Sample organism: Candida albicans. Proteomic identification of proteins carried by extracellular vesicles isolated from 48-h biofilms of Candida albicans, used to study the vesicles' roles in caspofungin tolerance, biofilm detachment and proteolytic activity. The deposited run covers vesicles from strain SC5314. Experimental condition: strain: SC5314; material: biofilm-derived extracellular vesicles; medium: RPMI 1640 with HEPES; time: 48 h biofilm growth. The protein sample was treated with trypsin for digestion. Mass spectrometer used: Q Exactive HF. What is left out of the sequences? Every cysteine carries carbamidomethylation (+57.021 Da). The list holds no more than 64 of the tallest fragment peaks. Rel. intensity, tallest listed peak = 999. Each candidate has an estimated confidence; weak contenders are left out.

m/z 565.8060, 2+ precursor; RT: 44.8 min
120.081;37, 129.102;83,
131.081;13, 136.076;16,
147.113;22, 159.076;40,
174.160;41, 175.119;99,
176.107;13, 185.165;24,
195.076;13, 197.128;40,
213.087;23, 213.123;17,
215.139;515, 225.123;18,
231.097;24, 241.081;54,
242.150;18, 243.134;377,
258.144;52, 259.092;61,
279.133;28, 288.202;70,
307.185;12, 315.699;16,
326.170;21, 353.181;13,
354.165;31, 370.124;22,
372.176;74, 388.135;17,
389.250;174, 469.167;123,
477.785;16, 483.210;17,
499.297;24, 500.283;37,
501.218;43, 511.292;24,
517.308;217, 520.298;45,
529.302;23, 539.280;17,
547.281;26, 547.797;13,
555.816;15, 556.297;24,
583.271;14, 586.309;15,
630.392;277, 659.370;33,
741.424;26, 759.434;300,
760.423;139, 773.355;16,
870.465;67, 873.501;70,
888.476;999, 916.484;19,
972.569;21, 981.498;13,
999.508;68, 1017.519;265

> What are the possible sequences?
LEEELQTIR (99%)

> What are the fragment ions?
175.119 = y1 | 215.139 = a2 | 225.123 = b2-H2O | 231.097 = int. EE-CO | 241.081 = int. EE-H2O | 242.150 = int. LQ | 243.134 = b2 | 259.092 = int. EE | 288.202 = y2 | 307.185 = y5-NH3++ | 315.699 = y5++ | 354.165 = b3-H2O | 370.124 = int. EEE-H2O | 372.176 = b3 | 388.135 = int. EEE | 389.250 = y3 | 483.210 = b4-H2O | 499.297 = y4-H2O | 500.283 = y4-NH3 | 501.218 = b4 | 517.308 = y4 | 630.392 = y5 | 741.424 = y6-H2O | 759.434 = y6 | 870.465 = y7-H2O | 888.476 = y7 | 999.508 = y8-H2O | 1017.519 = y8

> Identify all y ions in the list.
y1, y2, y3, y4, y5, y6, y7 and y8.

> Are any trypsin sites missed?
No, none.

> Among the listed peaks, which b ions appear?
b2, b3 and b4.

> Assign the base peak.
Peak at m/z 888.476, assigned y7: the last 7 residues (EELQTIR), charge 1+.